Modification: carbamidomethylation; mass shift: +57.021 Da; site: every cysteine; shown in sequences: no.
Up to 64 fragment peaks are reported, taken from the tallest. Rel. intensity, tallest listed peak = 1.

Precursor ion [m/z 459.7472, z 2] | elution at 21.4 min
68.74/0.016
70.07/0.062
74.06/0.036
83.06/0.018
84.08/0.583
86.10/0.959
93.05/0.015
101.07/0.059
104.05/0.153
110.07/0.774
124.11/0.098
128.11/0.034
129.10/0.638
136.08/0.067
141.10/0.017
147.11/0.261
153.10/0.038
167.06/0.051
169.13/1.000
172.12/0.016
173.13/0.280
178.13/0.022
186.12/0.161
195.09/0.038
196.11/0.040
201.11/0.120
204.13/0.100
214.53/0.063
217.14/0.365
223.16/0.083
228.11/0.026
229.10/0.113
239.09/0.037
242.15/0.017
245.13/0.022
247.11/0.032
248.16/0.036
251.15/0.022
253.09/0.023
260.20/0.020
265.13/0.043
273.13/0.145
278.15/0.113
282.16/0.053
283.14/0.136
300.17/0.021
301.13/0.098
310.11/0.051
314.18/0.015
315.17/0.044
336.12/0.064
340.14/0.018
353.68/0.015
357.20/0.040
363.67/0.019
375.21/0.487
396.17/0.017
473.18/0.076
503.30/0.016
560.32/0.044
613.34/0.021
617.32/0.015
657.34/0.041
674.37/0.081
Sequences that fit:
1) LMNGKPMK - very strong
Modifications: none
Matched intensity: 47%
Cleavages seen: 6 of 7
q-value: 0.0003
Protein's organism: Saccharomyces cerevisiae
Peaks accounted for:
68.74/0.016 <n/a>
70.07/0.062 <Imm-P>
74.06/0.036 <n/a>
83.06/0.018 <n/a>
84.08/0.583 <Imm-K-NH3>
86.10/0.959 <Imm-L/I>
93.05/0.015 <n/a>
101.07/0.059 <n/a>
104.05/0.153 <Imm-M>
110.07/0.774 <n/a>
124.11/0.098 <n/a>
128.11/0.034 <n/a>
129.10/0.638 <y1-H2O>
136.08/0.067 <n/a>
141.10/0.017 <n/a>
147.11/0.261 <y1>
153.10/0.038 <n/a>
167.06/0.051 <n/a>
169.13/1.000 <n/a>
172.12/0.016 <n/a>
173.13/0.280 <n/a>
178.13/0.022 <n/a>
186.12/0.161 <n/a>
195.09/0.038 <n/a>
196.11/0.040 <n/a>
201.11/0.120 <n/a>
204.13/0.100 <n/a>
214.53/0.063 <n/a>
217.14/0.365 <a2>
223.16/0.083 <n/a>
228.11/0.026 <n/a>
229.10/0.113 <n/a>
239.09/0.037 <n/a>
242.15/0.017 <n/a>
245.13/0.022 <b2>
247.11/0.032 <n/a>
248.16/0.036 <n/a>
251.15/0.022 <n/a>
253.09/0.023 <n/a>
260.20/0.020 <n/a>
265.13/0.043 <n/a>
273.13/0.145 <n/a>
278.15/0.113 <y2>
282.16/0.053 <n/a>
283.14/0.136 <n/a>
300.17/0.021 <internal-NGK>
301.13/0.098 <n/a>
310.11/0.051 <n/a>
314.18/0.015 <n/a>
315.17/0.044 <n/a>
336.12/0.064 <n/a>
340.14/0.018 <n/a>
353.68/0.015 <n/a>
357.20/0.040 <y3-H2O>
363.67/0.019 <n/a>
375.21/0.487 <y3>
396.17/0.017 <n/a>
473.18/0.076 <n/a>
503.30/0.016 <y4>
560.32/0.044 <y5>
613.34/0.021 <n/a>
617.32/0.015 <n/a>
657.34/0.041 <y6-NH3>
674.37/0.081 <y6>

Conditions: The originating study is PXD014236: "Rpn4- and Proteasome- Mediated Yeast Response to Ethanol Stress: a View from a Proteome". The sample was taken from Saccharomyces cerevisiae. Conditions of this sample: medium: YPD. Peptides were produced with trypsin as the protease. Recorded on Q Exactive HF.